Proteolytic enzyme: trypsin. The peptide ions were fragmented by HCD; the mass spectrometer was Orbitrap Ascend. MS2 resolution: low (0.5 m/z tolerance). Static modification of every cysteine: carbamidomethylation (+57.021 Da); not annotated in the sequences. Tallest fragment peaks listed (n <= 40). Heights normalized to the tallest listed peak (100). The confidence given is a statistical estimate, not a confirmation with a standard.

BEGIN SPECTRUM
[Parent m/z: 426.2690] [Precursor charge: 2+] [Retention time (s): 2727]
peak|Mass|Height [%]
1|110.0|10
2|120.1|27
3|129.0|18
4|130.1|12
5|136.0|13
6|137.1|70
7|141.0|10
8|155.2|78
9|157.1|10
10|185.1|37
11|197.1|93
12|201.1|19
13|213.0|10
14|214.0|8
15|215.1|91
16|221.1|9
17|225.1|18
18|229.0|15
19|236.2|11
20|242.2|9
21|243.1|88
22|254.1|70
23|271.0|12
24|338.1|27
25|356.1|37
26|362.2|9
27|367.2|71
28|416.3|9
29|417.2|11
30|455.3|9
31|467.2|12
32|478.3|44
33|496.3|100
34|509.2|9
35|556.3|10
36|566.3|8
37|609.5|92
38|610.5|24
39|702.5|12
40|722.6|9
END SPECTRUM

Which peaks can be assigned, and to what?
y4 496.3, y5 609.5, a2 215.1, b2 243.1, y1 155.2, y3 367.2, y1-H2O 137.1, y2 254.1, b3 356.1, b3-H2O 338.1, y5+i 610.5, b2-H2O 225.1, b4-H2O 467.2, y2-H2O 236.2, prec-H2O^2 417.2, y6 722.6

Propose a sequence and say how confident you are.
ELLEIVK[Label:13C(6)15N(2)]
Est. probability: 99%

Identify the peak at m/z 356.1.
The ion at m/z 356.1 is b3, corresponding to the first 3 residues (ELL), charge 1+.